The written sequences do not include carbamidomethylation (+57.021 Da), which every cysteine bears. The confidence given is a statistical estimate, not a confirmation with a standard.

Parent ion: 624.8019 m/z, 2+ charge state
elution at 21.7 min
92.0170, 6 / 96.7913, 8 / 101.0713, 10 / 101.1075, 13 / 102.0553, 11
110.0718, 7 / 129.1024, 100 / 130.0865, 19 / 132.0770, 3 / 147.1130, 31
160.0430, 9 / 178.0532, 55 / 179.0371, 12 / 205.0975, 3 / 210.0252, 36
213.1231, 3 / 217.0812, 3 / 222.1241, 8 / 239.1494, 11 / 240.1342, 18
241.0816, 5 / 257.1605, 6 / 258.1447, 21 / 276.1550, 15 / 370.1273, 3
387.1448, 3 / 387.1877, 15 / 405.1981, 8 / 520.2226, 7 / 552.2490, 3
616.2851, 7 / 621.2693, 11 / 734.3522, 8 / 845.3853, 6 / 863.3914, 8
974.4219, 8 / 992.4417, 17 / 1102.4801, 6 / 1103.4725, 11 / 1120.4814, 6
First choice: KQEELTDEEK
Reliability: confident, 99%
Other contenders: none in contention
Elemental formula: C51H85N13O23; Error: +0.9 ppm; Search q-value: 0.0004
Ion assignments: 101.0713 -> imm. Q; 101.1075 -> a1; 102.0553 -> imm. E; 129.1024 -> y1-H2O; 130.0865 -> y1-NH3; 147.1130 -> y1; 217.0812 -> internal TD; 239.1494 -> b2-H2O; 240.1342 -> b2-NH3; 257.1605 -> b2; 258.1447 -> y2-H2O; 276.1550 -> y2; 387.1877 -> y3-H2O; 405.1981 -> y3; 520.2226 -> y4; 552.2490 -> y9-NH3(2+); 616.2851 -> precursor-NH3(2+); 621.2693 -> y5; 734.3522 -> y6; 845.3853 -> y7-H2O; 863.3914 -> y7; 974.4219 -> y8-H2O; 992.4417 -> y8; 1102.4801 -> b9; 1103.4725 -> y9-NH3; 1120.4814 -> y9

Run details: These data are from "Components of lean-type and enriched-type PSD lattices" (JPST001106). The study purifies postsynaptic density lattices from rat forebrain synaptic plasma membranes using different octylglucoside detergent concentrations, giving enriched-type and lean-type preparations. Shotgun proteomics of detergent-soluble and insoluble fractions identifies a minimum essential cytoskeleton, tubulin-based, and associated non-essential proteins. Sample details: organism: Rattus norvegicus. Digest: trypsin. Mass spectrometer: Q Exactive. Fragmentation method: HCD.